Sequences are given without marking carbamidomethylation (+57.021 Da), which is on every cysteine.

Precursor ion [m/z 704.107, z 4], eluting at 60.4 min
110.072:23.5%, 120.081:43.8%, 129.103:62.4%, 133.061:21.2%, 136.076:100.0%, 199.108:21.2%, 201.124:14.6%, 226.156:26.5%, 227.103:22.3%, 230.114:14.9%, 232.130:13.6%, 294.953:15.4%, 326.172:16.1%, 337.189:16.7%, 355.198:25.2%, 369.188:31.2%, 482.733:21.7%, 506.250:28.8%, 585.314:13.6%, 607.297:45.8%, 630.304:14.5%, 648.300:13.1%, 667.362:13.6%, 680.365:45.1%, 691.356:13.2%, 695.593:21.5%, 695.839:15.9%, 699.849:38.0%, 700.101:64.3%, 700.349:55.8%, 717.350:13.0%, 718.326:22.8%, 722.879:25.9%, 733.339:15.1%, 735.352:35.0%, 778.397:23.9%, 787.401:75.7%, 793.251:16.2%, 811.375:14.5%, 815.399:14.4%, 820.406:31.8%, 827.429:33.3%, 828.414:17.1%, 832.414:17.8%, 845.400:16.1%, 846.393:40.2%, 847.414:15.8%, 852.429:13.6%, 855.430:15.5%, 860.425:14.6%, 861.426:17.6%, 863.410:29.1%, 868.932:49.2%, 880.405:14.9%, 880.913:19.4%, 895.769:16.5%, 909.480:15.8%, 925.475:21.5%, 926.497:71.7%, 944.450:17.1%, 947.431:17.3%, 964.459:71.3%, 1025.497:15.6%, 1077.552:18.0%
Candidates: {"KPEPLDFVKDFQEYLTQQTHHVN": "near certain"}
Mods: none
Elemental formula: C128H189N33O39
Theoretical neutral mass: 2812.3820 Da
Matched intensity: 80%
Bond coverage: 19 of 22
Protein: Zinc finger protein Pegasus (IKZF5, Q9H5V7)
Residues: 5-27
Precursor neutral mass: 2812.399 Da
Stretches of unproven order: P4-D6, F11-Q12
Peaks accounted for: 133.061 = y1 +N, 232.130 = y2 +V, 369.188 = y3 +H, 506.250 = y4 +H, 607.297 = y5 +T, 735.352 = y6 +Q, 863.410 = y7 +Q, 964.459 = y8 +T, 482.733 = y8^2, 1077.552 = y9 +L, 880.405 = y14^2, 944.450 = y15^2 +K, 820.406 = y20^3, 895.769 = y22^3 +PE, 226.156 = b2 +KP, 355.198 = b3 +E, 680.365 = b6 +PLD, 827.429 = b7 +F, 926.497 = b8 +V, 585.314 = b10^2 +KD, 722.879 = b12^2 +FQ, 787.401 = b13^2 +E, 868.932 = b14^2 +Y, 925.475 = b15^2 +L, 861.426 = b21^3, 717.350 = y6-H2O, 718.326 = y6-NH3, 845.400 = y7-H2O, 846.393 = y7-NH3, 947.431 = y8-NH3, 337.189 = b3-H2O, 909.480 = b8-NH3, 778.397 = b13-H2O^2, 860.425 = b14-NH3^2, 699.849 = parent-NH3^4, 199.108 = internal PE-CO, 227.103 = internal PE, 230.114 = internal TQ, 326.172 = internal PLD, 110.072 = H immonium, 120.081 = F immonium, 136.076 = Y immonium, 700.101 = parent-NH3^4 iso1, 700.349 = parent-NH3^4 iso2, 880.913 = y14^2 iso1

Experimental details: Taxon: Homo sapiens. Frag. method: HCD.